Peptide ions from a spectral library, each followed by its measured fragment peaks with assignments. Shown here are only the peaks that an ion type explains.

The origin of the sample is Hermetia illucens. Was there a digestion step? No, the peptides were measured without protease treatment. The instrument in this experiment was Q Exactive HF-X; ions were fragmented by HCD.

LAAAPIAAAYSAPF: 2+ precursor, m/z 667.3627
(750.446,3) [b_9]  (679.405,5) [b_8]  (608.376,5) [b_7]
(587.324,3) [internal PIAAAY]  (537.344,7) [b_6]  (424.257,11) [b_5]
(353.219,11) [internal AAPI]  (334.180,4) [y_3]  (327.205,4) [b_4]
(282.182,11) [internal API]  (263.139,100) [y_2]  (256.167,16) [b_3]
(240.134,6) [internal AAP]  (214.119,4) [internal AAA]  (211.145,8) [internal PI]
(185.129,8) [b_2]  (183.150,8) [internal PI-28]  (169.098,8) [internal AP]
(141.102,3) [internal AP-28]  (136.076,19) [imm. Y]  (120.081,8) [imm. F]
Estimated probability: 99%